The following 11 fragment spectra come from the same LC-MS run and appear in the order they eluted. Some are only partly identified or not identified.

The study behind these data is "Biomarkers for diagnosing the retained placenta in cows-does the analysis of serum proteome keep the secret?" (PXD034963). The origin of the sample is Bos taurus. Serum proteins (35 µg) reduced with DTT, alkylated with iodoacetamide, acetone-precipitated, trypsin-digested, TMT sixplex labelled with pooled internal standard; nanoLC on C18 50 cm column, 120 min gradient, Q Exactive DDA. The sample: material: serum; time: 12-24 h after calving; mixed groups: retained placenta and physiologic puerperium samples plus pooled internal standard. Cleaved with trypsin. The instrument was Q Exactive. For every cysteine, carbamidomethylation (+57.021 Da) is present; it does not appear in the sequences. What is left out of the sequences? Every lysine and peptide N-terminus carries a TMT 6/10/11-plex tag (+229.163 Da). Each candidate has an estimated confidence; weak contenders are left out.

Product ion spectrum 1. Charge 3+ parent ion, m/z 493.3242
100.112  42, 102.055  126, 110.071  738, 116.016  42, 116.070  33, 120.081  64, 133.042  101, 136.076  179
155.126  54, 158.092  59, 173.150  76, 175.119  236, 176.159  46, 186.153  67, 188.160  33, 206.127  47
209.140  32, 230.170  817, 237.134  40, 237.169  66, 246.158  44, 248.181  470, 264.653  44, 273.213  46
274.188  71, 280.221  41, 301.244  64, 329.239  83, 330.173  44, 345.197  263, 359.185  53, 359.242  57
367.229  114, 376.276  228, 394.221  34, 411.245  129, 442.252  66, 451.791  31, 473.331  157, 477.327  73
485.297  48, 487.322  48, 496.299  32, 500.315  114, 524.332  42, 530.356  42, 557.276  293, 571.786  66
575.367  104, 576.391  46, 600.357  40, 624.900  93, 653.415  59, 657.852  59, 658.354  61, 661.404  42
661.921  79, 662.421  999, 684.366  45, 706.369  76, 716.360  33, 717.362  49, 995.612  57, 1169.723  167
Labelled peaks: 376.276 = y1, 477.327 = y2, 576.391 = y3, 575.367 = y6^2+, 329.239 = b1, 451.791 = b4^2+, 301.244 = a1, 487.322 = parent-H2O^3+, 102.055 = Imm-E, 230.170 = whole tag
Suggested sequence: VSEKVTK (confidence 55%); else other (confidence 45%)

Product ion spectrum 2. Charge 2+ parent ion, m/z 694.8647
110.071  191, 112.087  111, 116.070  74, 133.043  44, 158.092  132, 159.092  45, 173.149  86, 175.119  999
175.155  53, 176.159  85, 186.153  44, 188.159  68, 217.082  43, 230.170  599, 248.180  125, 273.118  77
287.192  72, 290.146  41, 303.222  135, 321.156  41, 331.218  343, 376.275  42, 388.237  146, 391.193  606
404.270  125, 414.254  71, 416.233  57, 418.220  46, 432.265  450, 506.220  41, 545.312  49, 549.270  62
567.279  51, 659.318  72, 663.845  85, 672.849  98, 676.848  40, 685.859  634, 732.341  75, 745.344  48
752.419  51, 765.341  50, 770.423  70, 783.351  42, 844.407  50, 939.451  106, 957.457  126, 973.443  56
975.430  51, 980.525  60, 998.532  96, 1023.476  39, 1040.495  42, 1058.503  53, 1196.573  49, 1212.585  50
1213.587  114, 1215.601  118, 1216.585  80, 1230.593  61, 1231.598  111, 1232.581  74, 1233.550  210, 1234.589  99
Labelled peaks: 175.119 = y1, 290.146 = y2, 391.193 = y3, 506.220 = y4, 844.407 = y7, 957.457 = y8, 1058.503 = y9, 331.218 = b1, 432.265 = b2, 545.312 = b3, 770.423 = b5, 998.532 = b7, 158.092 = y1-NH3, 273.118 = y2-NH3, 939.451 = y8-H2O, 1040.495 = y9-H2O, 414.254 = b2-H2O, 752.419 = b5-H2O, 980.525 = b7-H2O, 303.222 = a1, 404.270 = a2, 685.859 = parent-H2O^2+, 217.082 = DT internal, 567.279 = P(ox)PQLD internal, 112.087 = Imm-R-NH3, 230.170 = whole tag
Suggested sequence: TTP(ox)PQLDTDR (confidence 70%); else other (confidence 30%)

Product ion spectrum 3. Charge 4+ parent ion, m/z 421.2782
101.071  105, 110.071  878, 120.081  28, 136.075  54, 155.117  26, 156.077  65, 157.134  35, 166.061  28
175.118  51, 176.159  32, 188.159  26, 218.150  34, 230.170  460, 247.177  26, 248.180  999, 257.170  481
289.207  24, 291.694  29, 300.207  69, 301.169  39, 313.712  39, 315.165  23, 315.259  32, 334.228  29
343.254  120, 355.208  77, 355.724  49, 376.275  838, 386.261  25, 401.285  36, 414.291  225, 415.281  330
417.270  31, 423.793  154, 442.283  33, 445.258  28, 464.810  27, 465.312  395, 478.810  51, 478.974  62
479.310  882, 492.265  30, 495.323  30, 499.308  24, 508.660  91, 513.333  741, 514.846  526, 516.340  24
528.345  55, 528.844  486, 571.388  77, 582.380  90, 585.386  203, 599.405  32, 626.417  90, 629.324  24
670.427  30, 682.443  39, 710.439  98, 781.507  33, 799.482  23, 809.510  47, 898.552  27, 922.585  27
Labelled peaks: -
Suggested sequence: none found

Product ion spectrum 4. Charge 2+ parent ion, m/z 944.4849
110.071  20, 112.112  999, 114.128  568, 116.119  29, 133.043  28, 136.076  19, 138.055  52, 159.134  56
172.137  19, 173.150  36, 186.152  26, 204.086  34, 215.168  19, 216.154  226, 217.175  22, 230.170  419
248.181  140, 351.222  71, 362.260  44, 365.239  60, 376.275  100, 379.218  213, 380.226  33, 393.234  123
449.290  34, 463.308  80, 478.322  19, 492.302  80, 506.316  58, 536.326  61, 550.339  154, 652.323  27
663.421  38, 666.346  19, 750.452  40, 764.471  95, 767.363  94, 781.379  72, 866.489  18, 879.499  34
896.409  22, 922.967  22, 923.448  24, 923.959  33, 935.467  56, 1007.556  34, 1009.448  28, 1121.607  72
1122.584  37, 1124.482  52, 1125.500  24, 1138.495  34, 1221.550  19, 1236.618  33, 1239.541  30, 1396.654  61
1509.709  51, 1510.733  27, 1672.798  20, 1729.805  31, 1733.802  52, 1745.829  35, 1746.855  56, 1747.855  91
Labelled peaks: 376.275 = y1, 463.308 = y2, 550.339 = y3, 750.452 = y5, 393.234 = b1, 506.316 = b2, 666.346 = b3, 781.379 = b4, 1138.495 = b7, 1239.541 = b8, 1221.550 = b8-H2O, 365.239 = a1, 478.322 = a2, 935.467 = parent-H2O^2+, 133.043 = Imm-C(cam), 136.076 = Imm-Y, 230.170 = whole tag
Suggested sequence: YICDNQDTVSSK (confidence 75%); else other (confidence 25%)

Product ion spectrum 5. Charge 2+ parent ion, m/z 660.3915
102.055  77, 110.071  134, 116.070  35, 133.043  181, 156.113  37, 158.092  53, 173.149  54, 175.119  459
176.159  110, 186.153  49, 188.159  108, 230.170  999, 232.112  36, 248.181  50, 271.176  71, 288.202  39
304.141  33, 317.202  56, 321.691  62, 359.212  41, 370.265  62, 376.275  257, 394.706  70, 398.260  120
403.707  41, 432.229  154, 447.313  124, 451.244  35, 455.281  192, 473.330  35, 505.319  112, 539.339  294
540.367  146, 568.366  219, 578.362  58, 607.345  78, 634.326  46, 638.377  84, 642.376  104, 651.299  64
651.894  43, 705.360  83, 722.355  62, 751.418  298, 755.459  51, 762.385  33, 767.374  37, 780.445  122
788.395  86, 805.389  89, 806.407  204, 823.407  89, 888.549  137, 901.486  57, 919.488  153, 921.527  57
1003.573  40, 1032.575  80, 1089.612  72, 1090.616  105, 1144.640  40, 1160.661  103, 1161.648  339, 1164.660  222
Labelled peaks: 175.119 = y1, 288.202 = y2, 888.549 = y8, 1003.573 = y9, 317.202 = b1, 432.229 = b2, 634.326 = b4, 705.360 = b5, 806.407 = b6, 919.488 = b7, 1032.575 = b8, 158.092 = y1-NH3, 271.176 = y2-NH3, 788.395 = b6-H2O, 901.486 = b7-H2O, 230.170 = whole tag
Suggested sequence: SDTTATLLIR (confidence 75%); else other (confidence 25%)

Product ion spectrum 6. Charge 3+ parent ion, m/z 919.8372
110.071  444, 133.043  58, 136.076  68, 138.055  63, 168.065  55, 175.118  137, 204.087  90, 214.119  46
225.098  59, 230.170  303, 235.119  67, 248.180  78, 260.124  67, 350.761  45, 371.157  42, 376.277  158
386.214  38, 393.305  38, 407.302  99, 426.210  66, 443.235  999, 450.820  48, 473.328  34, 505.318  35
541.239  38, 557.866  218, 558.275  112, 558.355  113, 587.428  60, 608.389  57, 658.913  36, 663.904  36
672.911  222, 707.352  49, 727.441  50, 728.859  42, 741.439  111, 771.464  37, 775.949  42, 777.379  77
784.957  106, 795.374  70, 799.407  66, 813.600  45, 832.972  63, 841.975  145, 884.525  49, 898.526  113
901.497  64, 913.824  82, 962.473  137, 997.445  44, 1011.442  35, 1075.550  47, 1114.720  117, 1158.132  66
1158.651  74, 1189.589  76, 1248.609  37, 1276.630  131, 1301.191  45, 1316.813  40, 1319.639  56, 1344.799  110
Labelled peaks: 175.118 = y1, 386.214 = y3, 443.235 = y4, 799.407 = y7, 962.473 = y8, 1075.550 = y9, 1189.589 = y10, 1276.630 = y11, 707.352 = y12^2+, 587.428 = b1, 350.761 = b2^2+, 813.600 = b3, 407.302 = b3^2+, 450.820 = b4^2+, 1114.720 = b6, 557.866 = b6^2+, 608.389 = b7^2+, 1344.799 = b8, 672.911 = b8^2+, 741.439 = b9^2+, 784.957 = b10^2+, 841.975 = b11^2+, 898.526 = b12^2+, 1158.132 = b16^2+, 426.210 = y4-NH3, 541.239 = y5-NH3, 663.904 = b8-H2O^2+, 775.949 = b10-H2O^2+, 832.972 = b11-H2O^2+, 1316.813 = a8, 913.824 = parent-H2O^3+, 225.098 = HS internal, 110.071 = Imm-H, 136.076 = Imm-Y, 230.170 = whole tag
Suggested sequence: KLISVDTEHSNIYLQN(deam)GPNR (confidence 99%)
Calculated mass: 2756.4863 Da
Error: +1.3 ppm
Bonds covered: 15 of 19
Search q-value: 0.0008
Source protein: ferroxidase (CP, A0A3Q1NJB1)
Residues whose order the peaks leave open: V5-D6, L14-N16, P18-N19

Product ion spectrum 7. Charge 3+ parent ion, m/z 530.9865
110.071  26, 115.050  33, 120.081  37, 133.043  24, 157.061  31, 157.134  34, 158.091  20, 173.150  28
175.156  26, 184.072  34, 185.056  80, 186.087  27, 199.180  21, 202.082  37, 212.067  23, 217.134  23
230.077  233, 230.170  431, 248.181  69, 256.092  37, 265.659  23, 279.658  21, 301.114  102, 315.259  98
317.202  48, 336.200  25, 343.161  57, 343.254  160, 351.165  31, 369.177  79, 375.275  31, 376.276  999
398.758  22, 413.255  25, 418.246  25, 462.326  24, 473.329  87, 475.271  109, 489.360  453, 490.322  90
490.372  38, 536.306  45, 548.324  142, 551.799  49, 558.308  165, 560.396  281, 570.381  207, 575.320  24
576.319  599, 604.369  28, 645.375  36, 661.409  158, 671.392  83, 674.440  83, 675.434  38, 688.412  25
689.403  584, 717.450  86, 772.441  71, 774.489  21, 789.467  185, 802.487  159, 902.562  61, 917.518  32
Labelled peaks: 376.276 = y1, 489.360 = y2, 560.396 = y3, 674.440 = y4, 789.467 = y5, 317.202 = b1, 418.246 = b2, 475.271 = b3, 576.319 = b4, 689.403 = b5, 802.487 = b6, 917.518 = b7, 772.441 = y5-NH3, 558.308 = b4-H2O, 671.392 = b5-H2O, 548.324 = a4, 661.409 = a5, 774.489 = a6, 158.091 = NA-CO internal, 186.087 = NA internal, 202.082 = N(deam)N-CO internal, 230.077 = N(deam)N internal, 301.114 = N(deam)NA internal, 343.161 = LN(deam)N internal, 230.170 = whole tag
Suggested sequence: STGTLLN(deam)NAIK (confidence 95%)
Calculated mass: 1589.9394 Da
Error: -1.1 ppm
Bonds covered: 10 of 10
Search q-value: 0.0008
Source protein: Alpha-2-macroglobulin (A2M, Q7SIH1)
Residues whose order the peaks leave open: none

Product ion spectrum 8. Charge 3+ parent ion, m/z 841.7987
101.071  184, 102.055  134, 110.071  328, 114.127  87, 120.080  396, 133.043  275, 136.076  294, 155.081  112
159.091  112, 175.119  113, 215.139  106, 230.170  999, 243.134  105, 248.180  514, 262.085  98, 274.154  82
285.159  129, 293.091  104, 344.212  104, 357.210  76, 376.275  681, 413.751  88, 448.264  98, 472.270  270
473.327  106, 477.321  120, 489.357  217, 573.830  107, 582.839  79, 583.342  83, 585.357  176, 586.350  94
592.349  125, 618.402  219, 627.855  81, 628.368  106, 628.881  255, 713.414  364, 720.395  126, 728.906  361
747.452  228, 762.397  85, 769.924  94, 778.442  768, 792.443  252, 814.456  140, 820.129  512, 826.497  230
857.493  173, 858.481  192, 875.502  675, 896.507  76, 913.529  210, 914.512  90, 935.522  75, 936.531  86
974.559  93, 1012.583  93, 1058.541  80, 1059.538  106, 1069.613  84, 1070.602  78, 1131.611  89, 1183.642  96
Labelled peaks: 376.275 = y1, 489.357 = y2, 618.402 = y3, 747.452 = y4, 875.502 = y5, 974.559 = y6, 344.212 = b1, 472.270 = b2, 585.357 = b3, 713.414 = b4, 826.497 = b5, 913.529 = b6, 1012.583 = b7, 1069.613 = b8, 857.493 = y5-H2O, 858.481 = y5-NH3, 896.507 = b6-NH3, 820.129 = parent-CH4SO^3+, 357.210 = LSVG internal, 101.071 = Imm-Q, 102.055 = Imm-E, 120.080 = Imm-F, 230.170 = whole tag
Suggested sequence: NQLQLSVGNAM(ox)FVQEELK picked at isotope +1 (confidence 99%)
Calculated mass: 2521.3616 Da
Bonds covered: 14 of 17
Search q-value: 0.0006
Residues whose order the peaks leave open: N9-F12

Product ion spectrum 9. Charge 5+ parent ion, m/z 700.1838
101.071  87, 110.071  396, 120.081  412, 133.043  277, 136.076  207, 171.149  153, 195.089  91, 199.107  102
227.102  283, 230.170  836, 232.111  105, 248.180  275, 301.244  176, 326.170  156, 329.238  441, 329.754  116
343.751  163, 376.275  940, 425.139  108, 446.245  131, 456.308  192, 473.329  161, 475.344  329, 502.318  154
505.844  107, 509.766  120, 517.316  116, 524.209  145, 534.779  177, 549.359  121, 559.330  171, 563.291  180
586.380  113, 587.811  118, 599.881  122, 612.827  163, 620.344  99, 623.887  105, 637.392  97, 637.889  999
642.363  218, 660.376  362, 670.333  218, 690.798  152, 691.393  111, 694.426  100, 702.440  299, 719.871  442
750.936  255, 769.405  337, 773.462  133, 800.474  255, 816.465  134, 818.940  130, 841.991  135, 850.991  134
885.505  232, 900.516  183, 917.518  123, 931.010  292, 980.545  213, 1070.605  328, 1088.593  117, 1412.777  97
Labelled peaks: 376.275 = y1, 475.344 = y2, 816.465 = y5, 534.779 = y7^2+, 563.291 = y8^2+, 612.827 = y9^2+, 670.333 = y10^2+, 719.871 = y11^2+, 769.405 = y12^2+, 818.940 = y13^2+, 446.245 = b2, 559.330 = b3, 660.376 = b4, 773.462 = b5, 917.518 = b7, 637.889 = b8^2+, 750.936 = b10^2+, 800.474 = b11^2+, 850.991 = b12^2+, 931.010 = b13^2+, 980.545 = b14^2+, 586.380 = y3-H2O, 642.363 = b4-H2O, 841.991 = b12-H2O^2+, 1070.605 = b16-H2O^2+, 195.089 = GH internal, 199.107 = PE-CO internal, 227.102 = PE internal, 326.170 = PEV internal, 425.139 = GHDD internal, 502.318 = SGK internal, 110.071 = Imm-H, 133.043 = Imm-C(cam), 230.170 = whole tag
Suggested sequence: DTLTISGKPEVTCVVVDVGHDDPEVK (confidence 75%); else other (confidence 25%)

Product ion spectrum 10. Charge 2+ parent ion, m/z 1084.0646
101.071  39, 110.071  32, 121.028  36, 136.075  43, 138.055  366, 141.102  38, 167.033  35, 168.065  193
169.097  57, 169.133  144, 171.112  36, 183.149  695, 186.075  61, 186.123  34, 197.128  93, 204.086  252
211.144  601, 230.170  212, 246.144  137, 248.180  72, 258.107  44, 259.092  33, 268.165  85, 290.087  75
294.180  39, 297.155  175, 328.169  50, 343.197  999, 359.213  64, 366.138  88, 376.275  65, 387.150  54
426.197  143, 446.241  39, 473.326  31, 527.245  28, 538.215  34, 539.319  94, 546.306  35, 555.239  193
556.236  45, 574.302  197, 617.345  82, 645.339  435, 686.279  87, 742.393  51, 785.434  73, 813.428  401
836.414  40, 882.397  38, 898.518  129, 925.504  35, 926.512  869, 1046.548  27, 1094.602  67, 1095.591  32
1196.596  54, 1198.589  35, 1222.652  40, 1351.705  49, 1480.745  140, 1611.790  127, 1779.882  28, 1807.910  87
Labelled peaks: 246.144 = y3, 343.197 = y4, 539.319 = y6, 359.213 = b1, 446.241 = b2, 574.302 = b3, 645.339 = b4, 742.393 = b5, 813.428 = b6, 926.512 = b7, 1094.602 = b9, 1222.652 = b10, 1351.705 = b11, 1480.745 = b12, 546.306 = a3, 617.345 = a4, 785.434 = a6, 898.518 = a7, 141.102 = AP-CO internal, 169.097 = AP internal, 169.133 = PV-CO internal, 171.112 = LG internal, 183.149 = LP-CO internal, 197.128 = PV internal, 211.144 = LP internal, 258.107 = QE internal, 259.092 = EE internal, 268.165 = PLG internal, 294.180 = PVP internal, 297.155 = QAP internal, 387.150 = QEE internal, 426.197 = PAQE internal, 555.239 = PAQEE internal, 101.071 = Imm-Q, 230.170 = whole tag
Suggested sequence: ESQAPALPAQEEM(ox)PVPLGG picked at isotope +1 (confidence 75%); else ESQAPALPAQEEMP(ox)VPLGG picked at isotope +1 (confidence 15%)
The peaks do not settle the modification site.
Source protein: Apolipoprotein A-IV (APOA4, Q32PJ2)

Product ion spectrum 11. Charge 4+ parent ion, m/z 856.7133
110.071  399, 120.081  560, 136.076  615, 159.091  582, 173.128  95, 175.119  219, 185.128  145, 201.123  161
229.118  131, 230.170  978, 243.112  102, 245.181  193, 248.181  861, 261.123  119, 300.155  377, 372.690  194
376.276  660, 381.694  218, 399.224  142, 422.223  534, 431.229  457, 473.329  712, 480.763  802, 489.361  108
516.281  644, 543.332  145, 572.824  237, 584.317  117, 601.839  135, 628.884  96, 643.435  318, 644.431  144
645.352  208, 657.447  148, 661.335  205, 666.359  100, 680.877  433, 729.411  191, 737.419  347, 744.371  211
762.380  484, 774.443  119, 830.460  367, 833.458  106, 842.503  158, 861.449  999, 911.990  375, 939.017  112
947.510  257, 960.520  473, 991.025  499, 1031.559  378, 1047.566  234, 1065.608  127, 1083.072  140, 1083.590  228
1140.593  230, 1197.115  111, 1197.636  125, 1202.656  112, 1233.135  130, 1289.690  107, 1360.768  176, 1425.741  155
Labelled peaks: 376.276 = y1, 861.449 = y23^3+, 543.332 = b3, 729.411 = b4, 842.503 = b5, 136.076 = Imm-Y, 159.091 = Imm-W, 230.170 = whole tag
Suggested sequence: ALEWLGSVDTSGSTGYN(deam)PGLESRLIITK (confidence 45%); else ALEWLGSVDTSGSTGYNPGLESRLIITK picked at isotope +1 (confidence 5%); else other (confidence 50%)
The extra dalton could be deamidation or an isotope peak.